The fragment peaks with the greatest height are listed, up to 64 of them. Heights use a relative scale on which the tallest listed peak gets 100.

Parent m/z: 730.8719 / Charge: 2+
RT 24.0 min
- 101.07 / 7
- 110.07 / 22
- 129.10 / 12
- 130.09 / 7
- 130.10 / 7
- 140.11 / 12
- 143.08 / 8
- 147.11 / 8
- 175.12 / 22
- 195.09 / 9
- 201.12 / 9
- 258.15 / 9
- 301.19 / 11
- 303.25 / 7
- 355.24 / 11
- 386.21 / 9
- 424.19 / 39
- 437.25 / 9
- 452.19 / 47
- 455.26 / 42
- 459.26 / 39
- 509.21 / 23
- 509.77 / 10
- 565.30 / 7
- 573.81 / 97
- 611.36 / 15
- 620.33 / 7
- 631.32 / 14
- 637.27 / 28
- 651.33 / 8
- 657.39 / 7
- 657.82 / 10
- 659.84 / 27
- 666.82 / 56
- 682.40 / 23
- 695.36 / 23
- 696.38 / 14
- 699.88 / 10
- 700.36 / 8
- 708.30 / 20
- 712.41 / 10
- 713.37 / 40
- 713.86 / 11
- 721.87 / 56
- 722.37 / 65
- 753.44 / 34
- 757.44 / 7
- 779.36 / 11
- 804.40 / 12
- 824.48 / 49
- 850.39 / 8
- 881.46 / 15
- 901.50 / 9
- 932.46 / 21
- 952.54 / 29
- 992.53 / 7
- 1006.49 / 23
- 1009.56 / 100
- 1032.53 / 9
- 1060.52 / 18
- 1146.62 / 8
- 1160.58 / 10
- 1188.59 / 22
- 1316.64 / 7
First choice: AAGDHGQAAARPGPGK
Match confidence: 0.99
Modified residues: none; Calculated mass: 1459.7280 Da; Cleavages seen: 13 of 15; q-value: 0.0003; Species: Homo sapiens; Precursor neutral mass: 1459.729 Da; Order taken from the database: P12-G13, P14-G15
Assignments:
- 101.07 / 7 = immonium Q
- 110.07 / 22 = immonium H
- 129.10 / 12 = y1-H2O
- 130.09 / 7 = y1-NH3
- 130.10 / 7 = ?
- 140.11 / 12 = ?
- 143.08 / 8 = b2
- 147.11 / 8 = y1
- 175.12 / 22 = ?
- 195.09 / 9 = int HG
- 201.12 / 9 = ?
- 258.15 / 9 = ?
- 301.19 / 11 = y3
- 303.25 / 7 = ?
- 355.24 / 11 = ?
- 386.21 / 9 = ?
- 424.19 / 39 = a5
- 437.25 / 9 = ?
- 452.19 / 47 = b5
- 455.26 / 42 = y5
- 459.26 / 39 = ?
- 509.21 / 23 = b6
- 509.77 / 10 = ?
- 565.30 / 7 = y12-NH3 2+
- 573.81 / 97 = y12 2+
- 611.36 / 15 = y6
- 620.33 / 7 = ?
- 631.32 / 14 = y13 2+
- 637.27 / 28 = b7
- 651.33 / 8 = y14-NH3 2+
- 657.39 / 7 = ?
- 657.82 / 10 = b15 2+
- 659.84 / 27 = y14 2+
- 666.82 / 56 = ?
- 682.40 / 23 = y7
- 695.36 / 23 = y15 2+
- 696.38 / 14 = ?
- 699.88 / 10 = ?
- 700.36 / 8 = ?
- 708.30 / 20 = b8
- 712.41 / 10 = ?
- 713.37 / 40 = ?
- 713.86 / 11 = ?
- 721.87 / 56 = precursor-H2O 2+
- 722.37 / 65 = precursor-NH3 2+
- 753.44 / 34 = y8
- 757.44 / 7 = ?
- 779.36 / 11 = b9
- 804.40 / 12 = ?
- 824.48 / 49 = y9
- 850.39 / 8 = b10
- 881.46 / 15 = ?
- 901.50 / 9 = ?
- 932.46 / 21 = ?
- 952.54 / 29 = y10
- 992.53 / 7 = y11-NH3
- 1006.49 / 23 = b11
- 1009.56 / 100 = y11
- 1032.53 / 9 = ?
- 1060.52 / 18 = ?
- 1146.62 / 8 = y12
- 1160.58 / 10 = ?
- 1188.59 / 22 = ?
- 1316.64 / 7 = ?

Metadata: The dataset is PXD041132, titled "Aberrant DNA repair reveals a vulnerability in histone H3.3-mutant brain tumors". Sample from Homo sapiens. Sample conditions: strain: U2OS; material: cells (histone gel bands from total extract). Enzymatic digestion was performed using trypsin. Fragmentation by HCD; spectra measured on Q Exactive HF.